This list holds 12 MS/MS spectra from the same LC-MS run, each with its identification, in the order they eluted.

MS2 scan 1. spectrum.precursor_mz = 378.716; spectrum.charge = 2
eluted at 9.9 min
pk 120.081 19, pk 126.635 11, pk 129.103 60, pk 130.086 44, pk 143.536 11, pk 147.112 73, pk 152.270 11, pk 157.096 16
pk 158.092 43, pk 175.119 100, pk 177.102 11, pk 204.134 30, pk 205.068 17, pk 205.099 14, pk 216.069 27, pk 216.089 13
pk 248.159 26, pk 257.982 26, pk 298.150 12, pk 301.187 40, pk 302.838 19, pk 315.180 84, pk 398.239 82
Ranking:
#1 VGTTPPGK | 0.99
From protein: Protease (degQ, B4EXL6)
Ion assignments:
147.112  y1
204.134  y2
301.187  y3
398.239  y4
157.096  b2
130.086  y1-NH3
129.103  a2

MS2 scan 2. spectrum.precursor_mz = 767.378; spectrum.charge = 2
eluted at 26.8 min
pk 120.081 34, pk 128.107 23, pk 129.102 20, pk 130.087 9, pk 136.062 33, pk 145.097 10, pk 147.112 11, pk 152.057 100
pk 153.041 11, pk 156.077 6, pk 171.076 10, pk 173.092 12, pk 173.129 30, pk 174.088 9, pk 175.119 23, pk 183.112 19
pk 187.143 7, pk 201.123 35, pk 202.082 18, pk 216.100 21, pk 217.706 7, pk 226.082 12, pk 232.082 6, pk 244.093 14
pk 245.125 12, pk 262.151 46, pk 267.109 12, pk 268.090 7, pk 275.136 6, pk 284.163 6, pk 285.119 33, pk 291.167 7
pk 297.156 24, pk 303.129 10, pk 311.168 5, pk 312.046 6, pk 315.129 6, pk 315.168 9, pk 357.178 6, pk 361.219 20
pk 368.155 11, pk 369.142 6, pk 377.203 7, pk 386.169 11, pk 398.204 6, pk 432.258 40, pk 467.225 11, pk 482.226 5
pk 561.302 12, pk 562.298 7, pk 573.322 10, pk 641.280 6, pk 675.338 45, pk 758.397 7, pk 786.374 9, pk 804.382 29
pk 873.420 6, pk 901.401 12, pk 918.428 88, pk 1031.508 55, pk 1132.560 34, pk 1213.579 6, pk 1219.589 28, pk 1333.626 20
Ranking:
#1 VTNSTLNENEAVSR | 0.99
From protein: Conjugal transfer protein (pilX8, B1VJ53)
Ion assignments:
175.119  y1
262.151  y2
361.219  y3
432.258  y4
561.302  y5
675.338  y6
804.382  y7
918.428  y8
1031.508  y9
1132.560  y10
1219.589  y11
1333.626  y12
201.123  b2
315.168  b3
245.125  y2-NH3
786.374  y7-H2O
901.401  y8-NH3
183.112  b2-H2O
297.156  b3-H2O
173.129  a2
174.088  NS-CO internal
202.082  NS internal
216.100  TN internal
226.082  NE-H2O internal
244.093  NE internal
285.119  TNS-H2O internal
303.129  TNS internal
315.129  NEA internal
357.178  LNE internal

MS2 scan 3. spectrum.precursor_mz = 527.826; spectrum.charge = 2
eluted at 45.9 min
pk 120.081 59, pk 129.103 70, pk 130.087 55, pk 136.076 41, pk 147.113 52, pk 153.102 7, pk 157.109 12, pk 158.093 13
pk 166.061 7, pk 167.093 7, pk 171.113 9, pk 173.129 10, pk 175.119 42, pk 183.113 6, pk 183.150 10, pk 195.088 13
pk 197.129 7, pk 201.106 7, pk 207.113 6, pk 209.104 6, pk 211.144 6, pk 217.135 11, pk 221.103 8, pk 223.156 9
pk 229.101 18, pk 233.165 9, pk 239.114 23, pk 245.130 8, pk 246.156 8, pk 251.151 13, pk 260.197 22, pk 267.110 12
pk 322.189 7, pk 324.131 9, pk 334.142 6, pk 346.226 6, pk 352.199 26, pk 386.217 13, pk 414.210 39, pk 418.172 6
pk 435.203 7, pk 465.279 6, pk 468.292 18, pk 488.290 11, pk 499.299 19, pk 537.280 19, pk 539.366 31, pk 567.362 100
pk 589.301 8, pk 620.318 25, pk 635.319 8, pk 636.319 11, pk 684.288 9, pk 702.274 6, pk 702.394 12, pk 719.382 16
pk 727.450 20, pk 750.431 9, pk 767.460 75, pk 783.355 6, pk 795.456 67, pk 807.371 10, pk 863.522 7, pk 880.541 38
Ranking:
#1 RPLTVPMIK | 0.98
From protein: Phage-related protein (PMI3496, B4F2R2)
Ion assignments:
147.113  y1
260.197  y2
488.290  y4
468.292  b4
567.362  b5
795.456  b7
129.103  y1-H2O
130.087  y1-NH3
880.541  y8-H2O
539.366  a5
767.460  a7
Likely also present: THLLHAVGNSIMER [z=3] - y1 175.119, b2 239.114, b3 352.199, y3 435.203, b4 465.279, y5 635.319

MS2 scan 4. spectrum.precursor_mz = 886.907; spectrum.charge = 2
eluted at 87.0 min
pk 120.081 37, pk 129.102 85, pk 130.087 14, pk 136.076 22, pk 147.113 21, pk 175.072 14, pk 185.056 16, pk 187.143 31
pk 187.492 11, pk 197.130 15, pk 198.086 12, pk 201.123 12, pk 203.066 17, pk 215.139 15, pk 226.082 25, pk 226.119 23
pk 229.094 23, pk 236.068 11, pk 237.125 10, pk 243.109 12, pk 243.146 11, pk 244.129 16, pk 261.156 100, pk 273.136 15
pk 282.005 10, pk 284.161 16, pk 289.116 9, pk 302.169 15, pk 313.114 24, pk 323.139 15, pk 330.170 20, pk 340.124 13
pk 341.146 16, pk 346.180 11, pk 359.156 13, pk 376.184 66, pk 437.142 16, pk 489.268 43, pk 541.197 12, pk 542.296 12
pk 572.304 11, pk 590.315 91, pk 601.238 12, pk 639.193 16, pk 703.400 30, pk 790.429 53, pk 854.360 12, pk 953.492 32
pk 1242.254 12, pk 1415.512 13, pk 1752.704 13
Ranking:
#1 DSQNNNFYSITLDNK | 0.99
From protein: Membrane protein insertase YidC (yidC, B4F0U1)
Ion assignments:
147.113  y1
261.156  y2
376.184  y3
489.268  y4
590.315  y5
703.400  y6
790.429  y7
953.492  y8
203.066  b2
129.102  y1-H2O
130.087  y1-NH3
243.146  y2-H2O
244.129  y2-NH3
359.156  y3-NH3
572.304  y5-H2O
185.056  b2-H2O
313.114  b3-H2O
541.197  b5-H2O
175.072  a2
187.143  IT-CO internal
197.130  IT-H2O internal
201.123  SI internal
215.139  IT internal
229.094  NN internal
243.109  QN internal
284.161  SIT-H2O internal
302.169  SIT internal
120.081  Imm-F
136.076  Imm-Y

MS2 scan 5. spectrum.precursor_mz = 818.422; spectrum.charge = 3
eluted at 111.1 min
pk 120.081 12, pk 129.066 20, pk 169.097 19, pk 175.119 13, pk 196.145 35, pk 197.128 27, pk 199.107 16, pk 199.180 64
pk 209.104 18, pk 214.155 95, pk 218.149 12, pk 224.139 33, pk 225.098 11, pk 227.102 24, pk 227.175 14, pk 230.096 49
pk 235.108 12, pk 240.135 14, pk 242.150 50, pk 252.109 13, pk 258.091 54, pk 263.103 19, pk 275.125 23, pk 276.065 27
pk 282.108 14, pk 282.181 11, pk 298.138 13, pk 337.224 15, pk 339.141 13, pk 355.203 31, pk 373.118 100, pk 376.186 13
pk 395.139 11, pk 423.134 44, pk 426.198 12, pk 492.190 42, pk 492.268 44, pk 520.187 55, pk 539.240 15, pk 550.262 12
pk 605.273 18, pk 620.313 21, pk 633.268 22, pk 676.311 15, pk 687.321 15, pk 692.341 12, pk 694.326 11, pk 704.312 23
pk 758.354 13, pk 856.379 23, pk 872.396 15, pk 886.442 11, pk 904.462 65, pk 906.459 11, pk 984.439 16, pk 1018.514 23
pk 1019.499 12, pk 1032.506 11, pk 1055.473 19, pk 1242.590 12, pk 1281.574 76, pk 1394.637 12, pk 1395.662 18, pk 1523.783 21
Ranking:
#1 LIPC[+57.0215]DFIAPAISHNPLSDHHAK | 0.90
From protein: Glucose-6-phosphate isomerase (pgi, B4EYR8)
Ion assignments:
218.149  y2
355.203  y3
492.268  y4
694.326  y6
904.462  y8
1018.514  y9
1242.590  y11
1523.783  y14
227.175  b2
676.311  y6-H2O
886.442  y8-H2O
199.180  a2
240.135  APA internal
282.181  IAP internal
339.141  SHN internal
373.118  PC[+57.0215]D internal
376.186  DFI internal
423.134  C[+57.0215]DF internal
520.187  PC[+57.0215]DF internal
550.262  PLSDH internal
620.313  PAISHN internal
633.268  PC[+57.0215]DFI internal
687.321  PLSDHH internal
120.081  Imm-F
Likely also present: QILPEAQSMVC[+57.0215]GFR [z=2] - y1 175.119, b2 242.150, y4 539.240, y7 856.379, y8 984.439, y9 1055.473, y11 1281.574

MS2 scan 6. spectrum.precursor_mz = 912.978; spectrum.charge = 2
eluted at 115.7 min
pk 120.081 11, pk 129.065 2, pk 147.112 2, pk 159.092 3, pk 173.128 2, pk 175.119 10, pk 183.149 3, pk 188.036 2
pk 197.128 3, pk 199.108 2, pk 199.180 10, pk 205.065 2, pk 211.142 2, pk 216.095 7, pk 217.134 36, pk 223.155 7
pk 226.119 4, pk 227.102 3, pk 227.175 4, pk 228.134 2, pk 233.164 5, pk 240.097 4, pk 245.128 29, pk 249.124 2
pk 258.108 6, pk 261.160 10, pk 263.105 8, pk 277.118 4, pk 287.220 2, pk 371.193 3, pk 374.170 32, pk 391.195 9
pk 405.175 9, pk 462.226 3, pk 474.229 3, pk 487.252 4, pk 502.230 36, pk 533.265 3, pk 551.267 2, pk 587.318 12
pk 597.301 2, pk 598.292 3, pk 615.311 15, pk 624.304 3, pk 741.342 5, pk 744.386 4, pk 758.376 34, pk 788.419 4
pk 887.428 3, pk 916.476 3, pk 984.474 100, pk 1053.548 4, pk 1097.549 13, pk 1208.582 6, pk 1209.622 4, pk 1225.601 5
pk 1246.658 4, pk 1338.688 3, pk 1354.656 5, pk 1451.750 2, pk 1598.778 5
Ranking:
#1 LIPFEQLPEPQATGER | 0.99
From protein: Glutamate synthase [NADPH] large chain (gltB, B4EXM7)
Ion assignments:
175.119  y1
462.226  y4
533.265  y5
758.376  y7
887.428  y8
984.474  y9
1097.549  y10
1225.601  y11
1354.656  y12
1598.778  y14
227.175  b2
741.342  y7-NH3
1208.582  y11-NH3
199.180  a2
183.149  IP-CO internal
199.108  PE-CO internal
211.142  IP internal
217.134  PF-CO internal
226.119  PQ internal
227.102  PE internal
240.097  EQ-H2O internal
245.128  PF internal
249.124  FE-CO internal
258.108  EQ internal
277.118  FE internal
371.193  EQL internal
374.170  PFE internal
405.175  FEQ internal
487.252  IPFE internal
502.230  PFEQ internal
615.311  PFEQL internal
120.081  Imm-F

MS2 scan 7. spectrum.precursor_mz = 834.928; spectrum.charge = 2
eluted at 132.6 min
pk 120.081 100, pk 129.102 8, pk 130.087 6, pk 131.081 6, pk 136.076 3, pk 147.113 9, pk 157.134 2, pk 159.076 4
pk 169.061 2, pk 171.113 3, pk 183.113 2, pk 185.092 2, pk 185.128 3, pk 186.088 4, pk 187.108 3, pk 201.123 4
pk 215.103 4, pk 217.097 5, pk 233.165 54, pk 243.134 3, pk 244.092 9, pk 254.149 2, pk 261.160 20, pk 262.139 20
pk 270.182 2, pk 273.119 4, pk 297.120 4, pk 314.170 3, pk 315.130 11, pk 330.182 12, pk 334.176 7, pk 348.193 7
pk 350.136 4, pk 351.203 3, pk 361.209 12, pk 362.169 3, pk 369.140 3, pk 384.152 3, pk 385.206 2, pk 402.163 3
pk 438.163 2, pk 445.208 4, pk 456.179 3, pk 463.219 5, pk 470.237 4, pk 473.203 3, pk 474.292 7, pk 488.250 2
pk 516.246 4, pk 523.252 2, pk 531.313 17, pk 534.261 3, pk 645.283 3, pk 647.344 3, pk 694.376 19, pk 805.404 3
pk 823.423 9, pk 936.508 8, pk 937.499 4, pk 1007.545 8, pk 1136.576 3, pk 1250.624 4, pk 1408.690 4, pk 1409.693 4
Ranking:
#1 FLSANEALEYGLVDK | 0.99
From protein: ATP-dependent Clp protease proteolytic subunit (clpP, B4EU53)
Ion assignments:
147.113  y1
262.139  y2
361.209  y3
474.292  y4
531.313  y5
694.376  y6
823.423  y7
936.508  y8
1007.545  y9
1136.576  y10
1250.624  y11
1408.690  y13
261.160  b2
348.193  b3
129.102  y1-H2O
130.087  y1-NH3
805.404  y7-H2O
330.182  b3-H2O
516.246  b5-NH3
645.283  b6-NH3
233.165  a2
131.081  SA-CO internal
157.134  AL-CO internal
159.076  SA internal
171.113  GL internal
183.113  LS-H2O internal
185.128  AL internal
186.088  AN internal
187.108  VD-CO internal
201.123  LS internal
215.103  VD internal
243.134  LE internal
244.092  NE internal
270.182  GLV internal
273.119  SAN internal
297.120  ANE-H2O internal
314.170  EAL internal
315.130  ANE internal
334.176  YGL internal
350.136  EYG internal
385.206  GLVD internal
402.163  SANE internal
463.219  LEYG internal
120.081  Imm-F
136.076  Imm-Y
1409.693  y13 isotope

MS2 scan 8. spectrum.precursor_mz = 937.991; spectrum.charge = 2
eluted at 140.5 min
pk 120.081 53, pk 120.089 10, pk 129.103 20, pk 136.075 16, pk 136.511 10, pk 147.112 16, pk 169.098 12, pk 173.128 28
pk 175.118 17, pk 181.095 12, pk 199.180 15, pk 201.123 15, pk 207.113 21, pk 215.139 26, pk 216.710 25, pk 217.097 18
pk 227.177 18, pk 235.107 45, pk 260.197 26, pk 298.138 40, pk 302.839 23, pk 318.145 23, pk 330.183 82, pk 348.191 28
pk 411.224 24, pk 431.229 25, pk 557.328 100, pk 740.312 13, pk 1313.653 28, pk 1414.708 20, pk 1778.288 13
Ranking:
#1 FSIITPTESDNLPAELK | 0.90
From protein: Stationary-phase-induced ribosome-associated protein (PMI1542, B4EY56)
Ion assignments:
147.112  y1
260.197  y2
557.328  y5
1313.653  y12
1414.708  y13
235.107  b2
348.191  b3
129.103  y1-H2O
217.097  b2-H2O
330.183  b3-H2O
207.113  a2
169.098  PA internal
173.128  SI-CO internal
199.180  II-CO internal
201.123  SI internal
215.139  IT internal
227.177  II internal
298.138  PAE internal
411.224  LPAE internal
120.081  Imm-F

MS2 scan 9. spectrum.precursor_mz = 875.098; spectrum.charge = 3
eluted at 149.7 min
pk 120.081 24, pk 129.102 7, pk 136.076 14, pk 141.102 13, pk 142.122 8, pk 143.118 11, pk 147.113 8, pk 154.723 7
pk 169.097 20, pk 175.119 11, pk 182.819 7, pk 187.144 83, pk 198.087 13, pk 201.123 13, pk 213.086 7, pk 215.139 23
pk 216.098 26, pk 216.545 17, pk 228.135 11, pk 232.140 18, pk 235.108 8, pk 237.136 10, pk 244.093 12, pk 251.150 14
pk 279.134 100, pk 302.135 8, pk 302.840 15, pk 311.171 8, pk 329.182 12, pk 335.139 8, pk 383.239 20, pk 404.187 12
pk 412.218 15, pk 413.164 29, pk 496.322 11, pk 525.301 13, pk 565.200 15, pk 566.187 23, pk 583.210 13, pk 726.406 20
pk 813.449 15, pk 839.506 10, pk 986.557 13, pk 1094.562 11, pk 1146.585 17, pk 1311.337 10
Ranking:
#1 TINTLNETGSM[+15.9949]EAVC[+57.0215]FLTELHVK | 0.90
From protein: Probable cytosol aminopeptidase (pepA, B4F2N1)
Ion assignments:
147.113  y1
383.239  y3
496.322  y4
726.406  y6
839.506  y7
986.557  y8
1146.585  y9
215.139  b2
329.182  b3
129.102  y1-H2O
311.171  b3-H2O
412.218  b4-H2O
525.301  b5-H2O
187.144  a2
120.081  Imm-F

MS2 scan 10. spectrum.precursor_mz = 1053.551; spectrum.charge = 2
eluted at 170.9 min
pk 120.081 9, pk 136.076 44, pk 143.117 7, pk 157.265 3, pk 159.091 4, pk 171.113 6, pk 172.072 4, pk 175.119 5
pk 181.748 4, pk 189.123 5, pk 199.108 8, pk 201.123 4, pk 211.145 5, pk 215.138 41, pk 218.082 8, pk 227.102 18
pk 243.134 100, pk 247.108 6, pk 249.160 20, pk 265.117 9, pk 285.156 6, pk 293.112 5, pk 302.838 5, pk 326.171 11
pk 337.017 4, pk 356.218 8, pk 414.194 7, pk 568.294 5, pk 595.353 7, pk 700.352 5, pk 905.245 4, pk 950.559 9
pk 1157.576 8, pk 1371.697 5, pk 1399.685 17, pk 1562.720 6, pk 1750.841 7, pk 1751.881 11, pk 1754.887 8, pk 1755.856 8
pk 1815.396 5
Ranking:
#1 IEIPEVLRPYMNGLEYIG | 0.90
From protein: Serine--tRNA ligase (serS, B4EV93)
Ion assignments:
189.123  y2
243.134  b2
356.218  b3
950.559  b8
171.113  y2-H2O
215.138  a2
172.072  NG internal
199.108  PE-CO internal
211.145  IP internal
227.102  PE internal
265.117  EY-CO internal
285.156  NGL internal
293.112  EY internal
326.171  PEV internal
595.353  PEVLR internal
136.076  Imm-Y

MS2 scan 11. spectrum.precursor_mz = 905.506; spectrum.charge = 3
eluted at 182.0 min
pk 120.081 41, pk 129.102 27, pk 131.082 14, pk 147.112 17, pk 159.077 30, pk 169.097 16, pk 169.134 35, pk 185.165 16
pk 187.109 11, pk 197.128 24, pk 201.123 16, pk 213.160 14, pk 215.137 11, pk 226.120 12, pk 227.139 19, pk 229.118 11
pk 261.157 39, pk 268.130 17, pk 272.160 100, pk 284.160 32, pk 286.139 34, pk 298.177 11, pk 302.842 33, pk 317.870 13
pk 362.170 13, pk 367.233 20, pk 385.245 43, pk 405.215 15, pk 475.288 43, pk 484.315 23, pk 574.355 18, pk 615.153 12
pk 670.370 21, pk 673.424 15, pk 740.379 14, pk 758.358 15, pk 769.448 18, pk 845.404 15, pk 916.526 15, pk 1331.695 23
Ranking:
#1 SALLVADVFIAPVSPTSMLEVVTLNK | 0.90
From protein: Plasmid stability/partitioning protein (PMIP34, B1VJ75)
Ion assignments:
147.112  y1
261.157  y2
131.082  y2 2+
475.288  y4
574.355  y5
673.424  y6
159.077  b2
272.160  b3
385.245  b4
484.315  b5
670.370  b7
769.448  b8
916.526  b9
129.102  y1-H2O
367.233  b4-H2O
169.097  AP internal
169.134  PV-CO internal
185.165  LV-CO internal
187.109  VS internal
197.128  PV internal
201.123  VT internal
213.160  LV internal
215.137  TL internal
229.118  EV internal
284.160  PVS internal
286.139  VAD internal
362.170  DVF internal
120.081  Imm-F

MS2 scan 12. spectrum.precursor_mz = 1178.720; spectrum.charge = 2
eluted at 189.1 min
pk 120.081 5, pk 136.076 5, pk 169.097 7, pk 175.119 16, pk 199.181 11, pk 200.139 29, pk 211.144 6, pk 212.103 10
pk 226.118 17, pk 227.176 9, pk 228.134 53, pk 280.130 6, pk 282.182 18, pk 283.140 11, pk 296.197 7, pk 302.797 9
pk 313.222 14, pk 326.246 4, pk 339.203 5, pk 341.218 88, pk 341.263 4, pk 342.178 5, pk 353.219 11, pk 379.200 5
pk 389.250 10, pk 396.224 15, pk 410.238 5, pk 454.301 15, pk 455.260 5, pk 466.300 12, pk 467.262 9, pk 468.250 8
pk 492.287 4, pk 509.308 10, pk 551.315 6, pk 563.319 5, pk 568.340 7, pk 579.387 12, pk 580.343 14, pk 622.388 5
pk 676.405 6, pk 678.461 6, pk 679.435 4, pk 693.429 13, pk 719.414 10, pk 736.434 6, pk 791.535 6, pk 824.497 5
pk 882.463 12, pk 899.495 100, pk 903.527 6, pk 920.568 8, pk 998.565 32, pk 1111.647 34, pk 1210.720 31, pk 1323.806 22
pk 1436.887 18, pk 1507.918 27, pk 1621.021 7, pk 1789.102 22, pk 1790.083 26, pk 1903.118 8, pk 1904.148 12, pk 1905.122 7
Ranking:
#1 NLLINPAIALLVLVPGINETLR | 0.99
From protein: Pyridoxamine 5'-phosphate oxidase (PMI1238, B4ETW8)
Ion assignments:
175.119  y1
389.250  y3
899.495  y8
998.565  y9
1111.647  y10
1210.720  y11
1323.806  y12
1436.887  y13
1507.918  y14
1621.021  y15
1789.102  y17
1903.118  y18
228.134  b2
341.218  b3
454.301  b4
568.340  b5
736.434  b7
920.568  b9
882.463  y8-NH3
551.315  b5-NH3
719.414  b7-NH3
903.527  b9-NH3
200.139  a2
313.222  a3
169.097  PA internal
199.181  LL-CO internal
212.103  NP internal
227.176  LL internal
282.182  PAI internal
283.140  NPA internal
326.246  LLV internal
353.219  PAIA internal
396.224  INPA internal
466.300  PAIAL internal
579.387  PAIALL internal

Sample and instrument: The study covers Candida albicans and Proteus mirabilis HI4320. The sample: strain: HI4320; medium: KBM cell culture medium; treatment: none (unconditioned medium); time: 5 h. enzyme=trypsin. The data come from Q Exactive HF.